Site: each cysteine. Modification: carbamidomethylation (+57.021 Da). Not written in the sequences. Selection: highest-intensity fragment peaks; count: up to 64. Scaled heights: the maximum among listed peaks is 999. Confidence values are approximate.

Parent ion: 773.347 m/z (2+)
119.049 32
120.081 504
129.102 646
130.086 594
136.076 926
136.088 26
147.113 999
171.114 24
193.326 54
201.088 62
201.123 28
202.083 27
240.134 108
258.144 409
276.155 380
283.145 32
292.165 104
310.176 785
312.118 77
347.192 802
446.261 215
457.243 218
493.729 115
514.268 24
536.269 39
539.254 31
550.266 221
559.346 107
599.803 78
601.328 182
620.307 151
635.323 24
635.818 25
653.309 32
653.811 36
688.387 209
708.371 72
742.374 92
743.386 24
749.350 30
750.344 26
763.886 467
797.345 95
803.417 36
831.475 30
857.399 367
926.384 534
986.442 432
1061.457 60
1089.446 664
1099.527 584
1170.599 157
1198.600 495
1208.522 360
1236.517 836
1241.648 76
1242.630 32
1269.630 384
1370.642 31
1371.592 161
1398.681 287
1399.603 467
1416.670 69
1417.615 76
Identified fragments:
  120.08 immonium F
  129.10 y1-H2O
  130.09 y1-NH3
  136.08 immonium Y
  147.11 y1
  201.09 EA internal
  292.17 y2-H2O
  310.18 y2
  312.12 b3
  457.24 y3
  539.25 b5
  620.31 y4
  653.31 y10^2+
  653.81 y10^2+ isotope
  749.35 y5
  797.35 b7
  926.38 b8
  1061.46 a9
  1089.45 b9
  1208.52 a10
  1236.52 b10
  1417.62 y11-NH3
Best hit: (-17.03)-QEAAREEEYFYK (99%)
PTMs: cyclisation to pyroglutamate on the N-terminus | Molecular formula: C70H96N16O24 | Monoisotopic mass: 1544.6783 Da | Backbone bonds with an ion: 8 of 11 | From protein: ATP synthase F1 subunit epsilon (PSYICH_LOCUS4529, A0A9P0CNU1) | Observed mass: 1544.679 Da | Residues whose order the peaks leave open: Q1-E2, A4-R5
Likely also present: EVDRLEDELVAEK, 2+, precursor 772.89. Ions: y2 276.16, y3 347.19, y4 446.26, y5 559.35, y6 688.39, b6 742.37, y7 803.42, b7 857.40, b8 986.44, b9 1099.53, b10 1198.60, b11 1269.63, b12 1398.68

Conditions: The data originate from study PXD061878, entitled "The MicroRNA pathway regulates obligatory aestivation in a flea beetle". Taxonomy: Psylliodes chrysocephalus. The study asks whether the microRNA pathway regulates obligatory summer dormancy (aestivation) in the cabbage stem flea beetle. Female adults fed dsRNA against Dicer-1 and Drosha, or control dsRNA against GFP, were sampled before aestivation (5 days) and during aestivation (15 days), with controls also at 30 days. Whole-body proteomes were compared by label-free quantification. Recorded for this sample: material: whole body, adult females (pool of 4). Enzyme: trypsin. Instrument and fragmentation method: Q Exactive, HCD.